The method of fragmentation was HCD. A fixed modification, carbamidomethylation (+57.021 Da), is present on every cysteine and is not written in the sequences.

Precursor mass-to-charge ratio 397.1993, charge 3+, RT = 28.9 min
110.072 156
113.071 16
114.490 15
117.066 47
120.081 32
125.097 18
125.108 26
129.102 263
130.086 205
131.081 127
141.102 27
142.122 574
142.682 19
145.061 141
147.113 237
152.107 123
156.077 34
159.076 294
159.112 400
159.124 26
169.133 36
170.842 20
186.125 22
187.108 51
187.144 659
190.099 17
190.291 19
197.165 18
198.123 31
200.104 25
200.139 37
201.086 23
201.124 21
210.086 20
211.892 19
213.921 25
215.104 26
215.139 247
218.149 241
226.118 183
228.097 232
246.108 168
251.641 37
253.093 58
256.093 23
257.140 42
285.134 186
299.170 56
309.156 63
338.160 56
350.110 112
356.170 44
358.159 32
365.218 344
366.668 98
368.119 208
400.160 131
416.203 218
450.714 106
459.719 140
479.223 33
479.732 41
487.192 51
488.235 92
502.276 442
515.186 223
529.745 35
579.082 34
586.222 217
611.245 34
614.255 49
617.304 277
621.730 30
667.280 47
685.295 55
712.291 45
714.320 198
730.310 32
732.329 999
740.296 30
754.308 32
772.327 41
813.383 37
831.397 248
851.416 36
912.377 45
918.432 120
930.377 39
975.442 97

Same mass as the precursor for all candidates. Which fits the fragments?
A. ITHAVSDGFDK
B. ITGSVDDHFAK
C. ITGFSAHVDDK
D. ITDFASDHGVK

B

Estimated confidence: 99%
Peak assignments:
147.113 → y1 +K
218.149 → y2 +A
365.218 → y3 +F
502.276 → y4 +H
251.641 → y4^2+
617.304 → y5 +D
309.156 → y5^2+
732.329 → y6 +D
366.668 → y6^2+
831.397 → y7 +V
416.203 → y7^2+
918.432 → y8 +S
459.719 → y8^2+
488.235 → y9^2+ +G
215.139 → b2 +IT
129.102 → y1-18
130.086 → y1-17
200.139 → y2-18
201.124 → y2-17
714.320 → y6-18
358.159 → y6-17^2+
813.383 → y7-18
450.714 → y8-18^2+
479.223 → y9-18^2+
529.745 → y10-18^2+
187.144 → a2
117.066 → internal-GS-28
131.081 → internal-TG-28
145.061 → internal-GS
159.076 → internal-TG
159.112 → internal-SV-28
187.108 → internal-SV
215.104 → internal-VD
228.097 → internal-TGS-18
246.108 → internal-TGS
253.093 → internal-DH
257.140 → internal-HF-28
285.134 → internal-HF
356.170 → internal-HFA
368.119 → internal-DDH
400.160 → internal-DHF
515.186 → internal-DDHF
110.072 → imm. H
120.081 → imm. F